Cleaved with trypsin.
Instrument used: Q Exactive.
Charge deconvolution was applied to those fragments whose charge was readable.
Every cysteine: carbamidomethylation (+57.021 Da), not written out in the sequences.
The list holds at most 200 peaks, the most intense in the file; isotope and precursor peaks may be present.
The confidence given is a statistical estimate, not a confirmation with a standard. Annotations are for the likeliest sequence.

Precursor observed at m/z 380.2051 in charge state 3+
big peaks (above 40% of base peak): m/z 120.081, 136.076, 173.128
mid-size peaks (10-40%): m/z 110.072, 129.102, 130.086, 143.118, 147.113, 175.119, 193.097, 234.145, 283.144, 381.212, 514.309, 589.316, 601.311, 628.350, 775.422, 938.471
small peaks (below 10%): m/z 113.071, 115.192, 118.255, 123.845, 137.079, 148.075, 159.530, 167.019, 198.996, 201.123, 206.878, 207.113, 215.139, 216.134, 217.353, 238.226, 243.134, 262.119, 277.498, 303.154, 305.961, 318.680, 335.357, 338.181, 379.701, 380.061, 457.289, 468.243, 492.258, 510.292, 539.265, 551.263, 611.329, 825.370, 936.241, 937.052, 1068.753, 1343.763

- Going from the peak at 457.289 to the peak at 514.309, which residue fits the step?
  Taking the difference yields 57.020, in agreement with glycine (G), residue mass 57.021.

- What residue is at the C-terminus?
  That is arginine (R).

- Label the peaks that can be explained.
  175.12 -> y1 | 457.29 -> y4 | 514.31 -> y5 | 628.35 -> y6 | 775.42 -> y7 | 938.47 -> y8 | 201.12 -> b2 | 611.33 -> y6-NH3 | 173.13 -> a2 | 262.12 -> int. FN | 120.08 -> imm(F) | 136.08 -> imm(Y) | 137.08 -> imm(Y) 13C

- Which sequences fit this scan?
  SLYFNGPGKR
ID confidence: 99%

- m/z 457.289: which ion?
  At m/z 457.289 the ion is y4, which denotes the last 4 residues (PGKR), charge 1+.

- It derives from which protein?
  Reelin (RELN, P78509), residues 1482 to 1491.